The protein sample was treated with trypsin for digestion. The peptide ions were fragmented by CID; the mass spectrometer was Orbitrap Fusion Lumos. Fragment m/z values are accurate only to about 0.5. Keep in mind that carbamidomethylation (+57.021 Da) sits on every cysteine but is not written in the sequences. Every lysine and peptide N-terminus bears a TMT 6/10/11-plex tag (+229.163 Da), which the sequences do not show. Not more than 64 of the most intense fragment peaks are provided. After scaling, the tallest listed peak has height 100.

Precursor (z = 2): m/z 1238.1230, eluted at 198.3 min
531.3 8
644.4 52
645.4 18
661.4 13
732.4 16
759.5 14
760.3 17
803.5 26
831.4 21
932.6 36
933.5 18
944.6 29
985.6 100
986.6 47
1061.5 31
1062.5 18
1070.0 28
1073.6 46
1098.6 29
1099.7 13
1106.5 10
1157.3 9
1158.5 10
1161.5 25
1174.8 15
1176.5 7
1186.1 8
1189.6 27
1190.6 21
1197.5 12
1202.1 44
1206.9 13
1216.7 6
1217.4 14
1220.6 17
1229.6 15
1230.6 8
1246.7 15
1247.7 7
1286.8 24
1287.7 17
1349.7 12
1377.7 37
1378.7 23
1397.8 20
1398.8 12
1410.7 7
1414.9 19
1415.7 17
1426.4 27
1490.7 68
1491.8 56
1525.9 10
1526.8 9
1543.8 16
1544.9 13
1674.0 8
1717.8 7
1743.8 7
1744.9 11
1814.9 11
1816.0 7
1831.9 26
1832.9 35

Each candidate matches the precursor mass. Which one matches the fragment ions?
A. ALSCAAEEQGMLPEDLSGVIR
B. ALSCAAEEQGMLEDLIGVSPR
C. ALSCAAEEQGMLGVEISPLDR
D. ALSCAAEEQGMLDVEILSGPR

Answer: A
Compare the matched b and y ions: 21 for A, 17 for B, 17 for C and 17 for D.

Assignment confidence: very high, 99%
Peak labels: {"y5": 531.3, "y7": 759.5, "y9": 985.6, "y10": 1098.6, "y12": 1286.8, "y13": 1414.9, "y14": 1543.8, "y16": 1743.8, "b4": 661.4, "b5": 732.4, "b6": 803.5, "b7": 932.6, "b8": 1061.5, "b9": 1189.6, "b10": 1246.7, "b11": 1377.7, "b12": 1490.7, "b15": 1831.9, "y13-NH3": 1397.8, "y14-H2O": 1525.9, "a11": 1349.7, "y17 or b15-NH3": 1814.9, "b7 iso1": 933.5, "y9 iso1": 986.6, "b8 iso1": 1062.5, "y10 iso1": 1099.7, "b9 iso1": 1190.6, "b10 iso1": 1247.7, "y12 iso1": 1287.7, "b11 iso1": 1378.7, "y13-NH3 iso1": 1398.8, "y13 iso1": 1415.7, "b12 iso1": 1491.8, "y14 iso1": 1544.9, "b15 iso1": 1832.9}